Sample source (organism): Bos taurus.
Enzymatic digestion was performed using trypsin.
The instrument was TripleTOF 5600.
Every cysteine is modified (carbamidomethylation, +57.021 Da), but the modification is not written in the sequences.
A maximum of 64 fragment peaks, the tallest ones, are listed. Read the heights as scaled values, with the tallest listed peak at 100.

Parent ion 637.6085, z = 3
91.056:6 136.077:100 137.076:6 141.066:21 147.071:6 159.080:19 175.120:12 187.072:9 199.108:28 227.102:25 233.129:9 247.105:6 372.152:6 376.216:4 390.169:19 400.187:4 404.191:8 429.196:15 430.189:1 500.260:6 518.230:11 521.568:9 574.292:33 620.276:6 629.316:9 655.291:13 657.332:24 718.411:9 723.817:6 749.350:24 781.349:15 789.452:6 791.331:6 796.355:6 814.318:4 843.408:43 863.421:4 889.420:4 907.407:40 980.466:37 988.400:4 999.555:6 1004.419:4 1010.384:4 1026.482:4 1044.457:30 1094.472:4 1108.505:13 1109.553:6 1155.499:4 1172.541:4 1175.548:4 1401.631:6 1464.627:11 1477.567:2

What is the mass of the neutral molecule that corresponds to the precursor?
The value is 1909.804 Da, the product of (m/z − 1.00728) and 3.

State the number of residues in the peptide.
The peptide has 15 residues.

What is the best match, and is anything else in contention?
GEYPEYQHWM[Oxidation]GLNDR
Probability: 95%

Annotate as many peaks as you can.
136.08 -> imm. Y, 175.12 -> y1+, 187.07 -> b2+, 390.17 -> internal EYP, 400.19 -> internal GLND, 404.19 -> y3+, 518.23 -> internal PEYQ, 574.29 -> y5+, 657.33 -> y6-CH4SO+, 723.82 -> y11-H2O++, 749.35 -> y12-CH4SO++, 781.35 -> y12++, 907.41 -> y7+, 1004.42 -> b8+, 1044.46 -> y8+, 1155.50 -> y9-NH3+, 1172.54 -> y9+, 1464.63 -> y11+

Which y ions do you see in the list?
y1, y3, y5, y7, y8, y9, y11 and y12.

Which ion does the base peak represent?
For m/z 136.077, the assignment is imm. Y: the immonium ion of tyrosine.